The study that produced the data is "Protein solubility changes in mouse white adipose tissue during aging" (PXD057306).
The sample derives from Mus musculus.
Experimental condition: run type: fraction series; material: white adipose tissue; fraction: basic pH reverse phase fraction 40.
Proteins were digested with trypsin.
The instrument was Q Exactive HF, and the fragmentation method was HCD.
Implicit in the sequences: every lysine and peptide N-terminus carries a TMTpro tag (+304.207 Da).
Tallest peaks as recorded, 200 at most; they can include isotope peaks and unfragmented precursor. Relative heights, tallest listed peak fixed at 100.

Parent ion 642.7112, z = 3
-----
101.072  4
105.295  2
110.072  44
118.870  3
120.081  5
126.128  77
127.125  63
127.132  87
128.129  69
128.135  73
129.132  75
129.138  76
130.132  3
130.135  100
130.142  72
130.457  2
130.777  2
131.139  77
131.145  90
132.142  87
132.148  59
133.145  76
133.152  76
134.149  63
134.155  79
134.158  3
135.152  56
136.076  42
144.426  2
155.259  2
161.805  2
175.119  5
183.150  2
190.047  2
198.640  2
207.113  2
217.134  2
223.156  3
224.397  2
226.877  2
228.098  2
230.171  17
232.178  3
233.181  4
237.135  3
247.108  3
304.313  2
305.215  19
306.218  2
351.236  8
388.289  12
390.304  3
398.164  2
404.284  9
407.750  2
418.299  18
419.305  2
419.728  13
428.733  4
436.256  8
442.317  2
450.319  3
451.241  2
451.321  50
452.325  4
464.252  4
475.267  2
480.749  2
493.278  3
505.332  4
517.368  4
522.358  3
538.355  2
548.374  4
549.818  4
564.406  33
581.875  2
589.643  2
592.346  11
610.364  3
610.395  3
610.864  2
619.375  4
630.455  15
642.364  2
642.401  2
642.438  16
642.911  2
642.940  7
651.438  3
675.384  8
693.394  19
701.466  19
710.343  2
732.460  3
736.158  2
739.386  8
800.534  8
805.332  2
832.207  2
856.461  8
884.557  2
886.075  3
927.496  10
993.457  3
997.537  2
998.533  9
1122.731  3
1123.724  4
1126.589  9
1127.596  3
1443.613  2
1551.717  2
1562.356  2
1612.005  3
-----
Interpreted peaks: 451.321 [y1 +K], 564.406 [y2 +L], 701.466 [y3 +H], 351.236 [y3 2+], 800.534 [y4 +V], 436.256 [b1 +M], 493.278 [b2 +G], 592.346 [b3 +V], 693.394 [b4 +T], 856.461 [b5 +Y], 927.496 [b6 +A], 998.533 [b7 +A], 1126.589 [b8 +Q], 475.267 [b2-H2O], 675.384 [b4-H2O], 237.135 [internal VH], 101.072 [imm Q], 110.072 [imm H], 136.076 [imm Y], 305.215 [cleaved tag], 126.128 [reporter ion], 127.125 [reporter ion], 127.132 [reporter ion], 128.129 [reporter ion], 128.135 [reporter ion], 129.132 [reporter ion], 129.138 [reporter ion], 130.132 [reporter ion], 130.135 [reporter ion], 130.142 [reporter ion], 131.139 [reporter ion], 131.145 [reporter ion], 132.142 [reporter ion], 132.148 [reporter ion], 133.145 [reporter ion], 133.152 [reporter ion], 134.149 [reporter ion], 134.155 [reporter ion], 134.158 [reporter ion], 135.152 [reporter ion], 306.218 [cleaved tag isotope], 452.325 [y1 isotope], 1127.596 [b8 isotope]
Candidate peptides:
#1 MGVTYAAQVHLK 99%
Modifications: only the fixed ones
Precursor error: +3.3 ppm
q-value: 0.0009
Taxon: Mus musculus
Measured neutral mass: 1925.112 Da
Stretches of unproven order: none